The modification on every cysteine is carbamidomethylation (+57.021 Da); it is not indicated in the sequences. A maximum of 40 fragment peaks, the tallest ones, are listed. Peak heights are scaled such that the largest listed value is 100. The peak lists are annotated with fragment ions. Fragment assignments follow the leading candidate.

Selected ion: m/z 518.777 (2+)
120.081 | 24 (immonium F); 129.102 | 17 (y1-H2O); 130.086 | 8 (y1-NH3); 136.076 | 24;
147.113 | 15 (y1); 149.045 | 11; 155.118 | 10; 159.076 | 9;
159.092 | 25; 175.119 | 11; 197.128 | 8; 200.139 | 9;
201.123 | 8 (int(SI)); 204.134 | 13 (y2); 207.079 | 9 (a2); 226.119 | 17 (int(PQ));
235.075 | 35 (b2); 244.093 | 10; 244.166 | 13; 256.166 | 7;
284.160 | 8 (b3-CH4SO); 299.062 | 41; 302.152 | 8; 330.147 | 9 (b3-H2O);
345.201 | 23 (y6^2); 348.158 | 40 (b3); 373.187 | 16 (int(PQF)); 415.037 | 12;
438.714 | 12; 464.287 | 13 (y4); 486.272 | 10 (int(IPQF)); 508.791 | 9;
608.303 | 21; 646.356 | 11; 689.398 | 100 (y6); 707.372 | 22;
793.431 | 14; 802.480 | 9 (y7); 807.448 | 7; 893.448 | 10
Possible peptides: {"M(ox)SIPQFLGK": 0.99}
Formula: C47H77N11O13S | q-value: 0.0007 | Observed mass: 1035.539 Da | Stretches of unproven order: M1-S2, P4-Q5, F6-L7

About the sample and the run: The sample: organism: human gut microbiota; material: fecal microbes (stool). Digestion was done with trypsin. Acquired on Orbitrap Fusion with HCD.